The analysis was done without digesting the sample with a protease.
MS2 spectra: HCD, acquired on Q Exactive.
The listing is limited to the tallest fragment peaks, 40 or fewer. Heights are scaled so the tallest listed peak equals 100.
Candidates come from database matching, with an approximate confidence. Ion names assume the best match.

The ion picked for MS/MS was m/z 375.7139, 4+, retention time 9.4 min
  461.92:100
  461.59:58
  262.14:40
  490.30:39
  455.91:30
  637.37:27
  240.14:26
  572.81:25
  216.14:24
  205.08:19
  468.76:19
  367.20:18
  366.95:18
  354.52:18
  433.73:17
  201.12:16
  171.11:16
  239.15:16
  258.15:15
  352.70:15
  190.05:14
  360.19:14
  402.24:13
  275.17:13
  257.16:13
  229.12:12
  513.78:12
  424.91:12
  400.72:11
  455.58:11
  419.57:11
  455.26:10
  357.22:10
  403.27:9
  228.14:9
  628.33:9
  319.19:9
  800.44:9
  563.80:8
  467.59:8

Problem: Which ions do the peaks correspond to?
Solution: y2 at 275.17 | y3 at 403.27 | y4 at 490.30 | y5 at 637.37 | y5^2+ at 319.19 | y6 at 800.44 | y6^2+ at 400.72 | y9^2+ at 572.81 | y10^3+ at 424.91 | y11^3+ at 467.59 | b2 at 228.14 | y2-H2O at 257.16 | y2-NH3 at 258.15 | y9-H2O^2+ at 563.80

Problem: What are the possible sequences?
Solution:
  VQKSKEYFSKQK, high

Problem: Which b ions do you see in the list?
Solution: b2.

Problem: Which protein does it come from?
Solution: Peroxiredoxin-1 (PRDX1, Q06830), residues 188 to 199.